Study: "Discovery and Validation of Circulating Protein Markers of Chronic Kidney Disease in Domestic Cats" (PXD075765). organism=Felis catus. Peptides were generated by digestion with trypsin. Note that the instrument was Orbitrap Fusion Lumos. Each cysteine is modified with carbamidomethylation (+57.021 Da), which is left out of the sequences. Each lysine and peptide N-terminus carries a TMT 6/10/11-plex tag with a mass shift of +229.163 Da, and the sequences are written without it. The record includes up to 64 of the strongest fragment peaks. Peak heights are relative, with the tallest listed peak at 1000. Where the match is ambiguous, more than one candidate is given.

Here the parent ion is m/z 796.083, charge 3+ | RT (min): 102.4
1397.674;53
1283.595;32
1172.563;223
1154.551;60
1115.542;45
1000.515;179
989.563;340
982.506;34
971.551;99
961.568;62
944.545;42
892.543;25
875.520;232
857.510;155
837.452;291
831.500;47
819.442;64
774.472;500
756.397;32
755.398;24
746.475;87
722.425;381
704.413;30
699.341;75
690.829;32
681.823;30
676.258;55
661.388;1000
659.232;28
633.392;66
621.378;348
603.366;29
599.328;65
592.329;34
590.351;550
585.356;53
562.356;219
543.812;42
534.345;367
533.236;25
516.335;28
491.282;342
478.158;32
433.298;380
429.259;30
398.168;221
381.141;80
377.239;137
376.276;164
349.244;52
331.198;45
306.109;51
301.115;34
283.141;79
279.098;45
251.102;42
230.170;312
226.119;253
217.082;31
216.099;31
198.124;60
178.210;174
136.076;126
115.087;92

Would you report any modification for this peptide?
Nope.

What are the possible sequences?
FNVAITNPQGDYDTSTGK
Estimated probability: 0.99
Next best: none

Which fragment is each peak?
imm Y	136.076
int(PQ-CO)	198.124
int(TN)	216.099
int(DT)	217.082
int(PQ)	226.119
whole tag	230.170
int(DY-CO)	251.102
int(DY)	279.098
int(PQG)	283.141
int(QGD)	301.115
a1	349.244
y1	376.276
b1	377.239
int(PQGD)	398.168
y2	433.298
b2	491.282
y3-H2O	516.335
y3	534.345
a3	562.356
b3	590.351
y4-H2O	603.366
y4	621.378
a4	633.392
b4	661.388
int(PQGDYD)	676.258
y11-NH3(2+)	690.829
y11(2+)	699.341
y5-H2O	704.413
y5	722.425
a5	746.475
b5	774.472
y6-H2O	819.442
y6	837.452
b6-H2O	857.510
b6	875.520
a7	961.568
b7-H2O	971.551
y7-H2O	982.506
b7	989.563
y7	1000.515
y8	1115.542
y9-H2O	1154.551
y9	1172.563
y10-NH3	1283.595
y11	1397.674

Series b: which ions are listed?
b1, b2, b3, b4, b5, b6 and b7.

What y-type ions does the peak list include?
y1, y2, y3, y4, y5, y6, y7, y8, y9 and y11.